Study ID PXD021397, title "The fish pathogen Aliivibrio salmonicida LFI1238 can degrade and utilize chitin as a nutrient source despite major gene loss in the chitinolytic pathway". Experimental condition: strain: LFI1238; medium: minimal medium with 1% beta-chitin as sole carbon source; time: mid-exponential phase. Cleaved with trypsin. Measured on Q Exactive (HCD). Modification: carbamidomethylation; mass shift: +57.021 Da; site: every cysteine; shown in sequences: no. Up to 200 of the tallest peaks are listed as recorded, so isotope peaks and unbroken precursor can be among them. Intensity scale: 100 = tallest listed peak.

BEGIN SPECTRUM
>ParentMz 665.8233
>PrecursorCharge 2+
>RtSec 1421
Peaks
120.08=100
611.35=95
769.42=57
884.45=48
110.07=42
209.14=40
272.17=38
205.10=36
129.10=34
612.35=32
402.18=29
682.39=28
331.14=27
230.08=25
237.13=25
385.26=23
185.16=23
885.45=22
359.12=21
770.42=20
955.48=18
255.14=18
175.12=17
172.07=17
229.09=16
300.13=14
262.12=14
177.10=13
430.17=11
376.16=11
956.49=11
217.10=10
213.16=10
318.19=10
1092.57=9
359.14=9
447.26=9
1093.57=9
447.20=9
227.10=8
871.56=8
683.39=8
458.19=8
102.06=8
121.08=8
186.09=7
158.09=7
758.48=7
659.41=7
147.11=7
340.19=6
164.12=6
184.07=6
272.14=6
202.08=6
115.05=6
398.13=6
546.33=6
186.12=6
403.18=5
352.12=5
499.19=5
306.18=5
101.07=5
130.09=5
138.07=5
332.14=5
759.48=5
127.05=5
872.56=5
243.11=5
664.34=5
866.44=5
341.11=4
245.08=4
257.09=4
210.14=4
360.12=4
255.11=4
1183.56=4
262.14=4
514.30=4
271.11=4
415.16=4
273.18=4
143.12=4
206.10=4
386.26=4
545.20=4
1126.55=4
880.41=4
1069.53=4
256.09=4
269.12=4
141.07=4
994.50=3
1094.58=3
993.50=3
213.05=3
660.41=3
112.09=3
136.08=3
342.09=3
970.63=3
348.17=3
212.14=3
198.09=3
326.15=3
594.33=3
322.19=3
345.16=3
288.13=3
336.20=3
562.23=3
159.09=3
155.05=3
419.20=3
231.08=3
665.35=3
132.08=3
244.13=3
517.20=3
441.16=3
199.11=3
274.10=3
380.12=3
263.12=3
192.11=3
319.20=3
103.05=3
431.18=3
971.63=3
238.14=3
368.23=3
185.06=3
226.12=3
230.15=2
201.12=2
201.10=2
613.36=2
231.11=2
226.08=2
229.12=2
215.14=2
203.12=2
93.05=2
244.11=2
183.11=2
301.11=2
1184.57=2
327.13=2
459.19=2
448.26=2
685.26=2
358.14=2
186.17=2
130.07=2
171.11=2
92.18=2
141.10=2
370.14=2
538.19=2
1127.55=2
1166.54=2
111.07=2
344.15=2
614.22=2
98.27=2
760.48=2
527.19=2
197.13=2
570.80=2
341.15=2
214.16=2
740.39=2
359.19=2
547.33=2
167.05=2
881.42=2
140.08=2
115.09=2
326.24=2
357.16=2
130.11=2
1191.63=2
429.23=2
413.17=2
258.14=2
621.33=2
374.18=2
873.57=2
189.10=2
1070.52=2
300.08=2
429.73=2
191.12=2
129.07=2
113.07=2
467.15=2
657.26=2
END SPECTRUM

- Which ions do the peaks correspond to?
  * 102.06 = immonium E
* 112.09 = immonium R-NH3
* 115.05 = internal GG
* 120.08 = immonium F
* 121.08 = immonium F isotope
* 158.09 = y1-NH3
* 172.07 = internal GN
* 175.12 = y1
* 177.10 = a2
* 186.09 = internal NA
* 199.11 = internal PE-CO
* 205.10 = b2
* 206.10 = b2 isotope
* 227.10 = internal PE
* 229.09 = internal GGN
* 243.11 = internal GNA
* 244.11 = b3-H2O
* 255.14 = y2-NH3
* 256.09 = internal ADS-H2O
* 262.12 = b3
* 263.12 = b3 isotope
* 272.17 = y2
* 273.18 = y2 isotope
* 274.10 = internal ADS
* 300.13 = internal GGNA
* 301.11 = internal NAD
* 340.19 = internal PEL
* 348.17 = a4
* 358.14 = internal GNAD
* 359.14 = b4-NH3
* 368.23 = y3-NH3
* 376.16 = b4
* 385.26 = y3
* 386.26 = y3 isotope
* 419.20 = a5
* 430.17 = b5-NH3
* 431.18 = b5-NH3 isotope
* 447.20 = b5
* 514.30 = y4
* 545.20 = b6-NH3
* 562.23 = b6
* 594.33 = y5-NH3
* 611.35 = y5
* 612.35 = y5 isotope
* 613.36 = y5 2nd isotope
* 682.39 = y6
* 683.39 = y6 isotope
* 769.42 = y7
* 770.42 = y7 isotope
* 866.44 = y8-H2O
* 884.45 = y8
* 885.45 = y8 isotope
* 955.48 = y9
* 956.49 = y9 isotope
* 1069.53 = y10
* 1070.52 = y10 isotope
* 1126.55 = y11
* 1127.55 = y11 isotope
* 1166.54 = y12-NH3
* 1183.56 = y12
* 1184.57 = y12 isotope

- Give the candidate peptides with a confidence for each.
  {"FGGNADSAPELPR": "99%"}
Probably co-isolated: NDEVIVLVGKDK, charge 2, m/z 664.87; its peaks: y1 147.11, b2 230.08, y2 262.14, b3 359.12, y4 447.26, b4 458.19, y5 546.33, y6 659.41, y7 758.48, y8 871.56, y9 970.63